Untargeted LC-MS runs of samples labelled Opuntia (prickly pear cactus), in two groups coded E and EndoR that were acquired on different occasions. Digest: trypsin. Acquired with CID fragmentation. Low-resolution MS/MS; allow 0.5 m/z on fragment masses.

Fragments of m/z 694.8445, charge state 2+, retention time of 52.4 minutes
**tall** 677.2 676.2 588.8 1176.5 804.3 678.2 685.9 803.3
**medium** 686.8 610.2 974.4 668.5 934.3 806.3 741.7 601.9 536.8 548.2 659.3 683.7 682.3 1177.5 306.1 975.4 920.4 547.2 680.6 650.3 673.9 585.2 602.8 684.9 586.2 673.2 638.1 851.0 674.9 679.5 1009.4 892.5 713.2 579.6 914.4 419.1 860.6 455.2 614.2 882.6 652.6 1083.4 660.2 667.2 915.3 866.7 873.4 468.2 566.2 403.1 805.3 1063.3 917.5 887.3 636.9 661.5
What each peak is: 306.1 y2, 419.1 y3, 548.2 y4, 585.2 b6, 601.9 y10(2+), 659.3 y11(2+) or y5-17, 676.2 y5, 685.9 parent-18(2+), 713.2 b7, 804.3 y6, 805.3 y6+i, 917.5 y7, 974.4 y8, 975.4 y8+i
Proposed sequence: ADVEGLQQELMR
Est. probability: 99%
Modified residues: none | Molecular formula: C57H97N17O21S | Calculated monoisotopic mass: 1387.6766 Da | Share of listed intensity explained: 26%